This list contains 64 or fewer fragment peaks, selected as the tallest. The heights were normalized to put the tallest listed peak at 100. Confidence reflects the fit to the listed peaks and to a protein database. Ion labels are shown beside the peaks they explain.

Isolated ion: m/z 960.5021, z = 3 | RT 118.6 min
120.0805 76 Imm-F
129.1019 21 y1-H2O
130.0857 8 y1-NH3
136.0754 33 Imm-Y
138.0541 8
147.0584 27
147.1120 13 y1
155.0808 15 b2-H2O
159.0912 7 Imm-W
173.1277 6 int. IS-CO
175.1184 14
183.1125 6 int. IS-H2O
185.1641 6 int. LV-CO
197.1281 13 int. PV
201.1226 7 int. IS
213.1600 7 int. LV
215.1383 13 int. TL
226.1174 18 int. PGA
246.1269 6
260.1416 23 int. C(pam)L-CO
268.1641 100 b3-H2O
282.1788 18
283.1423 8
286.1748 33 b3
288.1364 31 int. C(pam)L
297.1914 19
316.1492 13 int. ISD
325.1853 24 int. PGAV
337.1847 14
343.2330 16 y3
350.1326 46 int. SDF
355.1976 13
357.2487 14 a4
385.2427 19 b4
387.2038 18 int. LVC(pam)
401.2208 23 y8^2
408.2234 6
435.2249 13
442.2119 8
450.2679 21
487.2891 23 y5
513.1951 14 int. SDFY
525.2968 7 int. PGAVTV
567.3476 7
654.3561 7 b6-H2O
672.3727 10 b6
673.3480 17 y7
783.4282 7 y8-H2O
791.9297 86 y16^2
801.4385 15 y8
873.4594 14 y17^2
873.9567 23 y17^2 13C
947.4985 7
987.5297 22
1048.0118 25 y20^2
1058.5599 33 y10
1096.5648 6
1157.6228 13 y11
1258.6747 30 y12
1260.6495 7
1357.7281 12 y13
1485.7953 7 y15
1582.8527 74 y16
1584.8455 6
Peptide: ATLVC(pam)LISDFYPGAVTVAWKADGSPVK
Confidence in the match: moderate
Runners-up: n/a
Observed mass: 2878.484 Da

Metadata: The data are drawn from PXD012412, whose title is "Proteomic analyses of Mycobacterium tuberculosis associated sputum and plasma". The study covers Mycobacterium tuberculosis and Homo sapiens. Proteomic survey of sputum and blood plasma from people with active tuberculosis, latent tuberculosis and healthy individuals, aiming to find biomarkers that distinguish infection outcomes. Recorded for this sample: extract: FASP tryptic digest. The sample was digested using trypsin. Tandem mass spectra were obtained on Q Exactive by means of HCD fragmentation.